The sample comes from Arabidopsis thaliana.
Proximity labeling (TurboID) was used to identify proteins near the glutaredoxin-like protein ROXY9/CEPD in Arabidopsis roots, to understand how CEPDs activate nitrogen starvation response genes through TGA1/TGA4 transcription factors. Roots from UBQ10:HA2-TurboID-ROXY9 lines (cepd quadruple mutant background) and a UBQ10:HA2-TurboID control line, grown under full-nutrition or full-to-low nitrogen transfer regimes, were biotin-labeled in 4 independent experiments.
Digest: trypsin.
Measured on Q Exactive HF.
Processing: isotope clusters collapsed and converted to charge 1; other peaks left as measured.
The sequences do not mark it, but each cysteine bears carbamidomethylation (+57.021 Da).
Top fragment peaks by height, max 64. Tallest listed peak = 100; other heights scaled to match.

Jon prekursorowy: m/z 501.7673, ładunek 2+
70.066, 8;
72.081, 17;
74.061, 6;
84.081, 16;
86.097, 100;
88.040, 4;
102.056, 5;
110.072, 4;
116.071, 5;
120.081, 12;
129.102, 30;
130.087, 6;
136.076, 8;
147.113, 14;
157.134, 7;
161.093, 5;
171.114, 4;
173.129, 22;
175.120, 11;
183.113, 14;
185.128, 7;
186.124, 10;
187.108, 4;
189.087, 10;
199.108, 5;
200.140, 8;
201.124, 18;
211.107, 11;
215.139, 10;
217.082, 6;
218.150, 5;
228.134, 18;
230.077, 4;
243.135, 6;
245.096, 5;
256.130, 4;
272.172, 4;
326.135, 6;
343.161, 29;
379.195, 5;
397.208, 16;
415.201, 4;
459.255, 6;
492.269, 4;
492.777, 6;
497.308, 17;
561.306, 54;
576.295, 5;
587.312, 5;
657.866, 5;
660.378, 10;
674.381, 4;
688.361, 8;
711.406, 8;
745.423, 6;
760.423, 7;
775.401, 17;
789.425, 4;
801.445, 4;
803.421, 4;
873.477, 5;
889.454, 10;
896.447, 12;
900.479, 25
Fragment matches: 147.113 (y1 +K); 218.150 (y2 +A); 561.306 (y5 +PM(ox)V); 660.378 (y6 +V); 775.401 (y7 +D); 228.134 (b2 +LN); 343.161 (b3 +D); 129.102 (y1-H2O); 130.087 (y1-NH3); 201.124 (y2-NH3); 497.308 (y5-CH4SO); 711.406 (y7-CH4SO); 379.195 (y7-H2O^2); 211.107 (b2-NH3); 326.135 (b3-NH3); 200.140 (a2); 171.114 (internal VA); 230.077 (internal ND); 245.096 (internal PM(ox)); 415.201 (internal PM(ox)VA); 70.066 (immonium P); 72.081 (immonium V); 84.081 (immonium K-NH3); 86.097 (immonium L/I); 88.040 (immonium D)
Candidate sequences:
1. LNDVPM(ox)VAK (prob. 99%)
Chemical formula: C43H75N11O14S
Matched intensity: 58%
Bonds covered: 5 of 8
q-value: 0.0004
Measured neutral mass: 1001.520 Da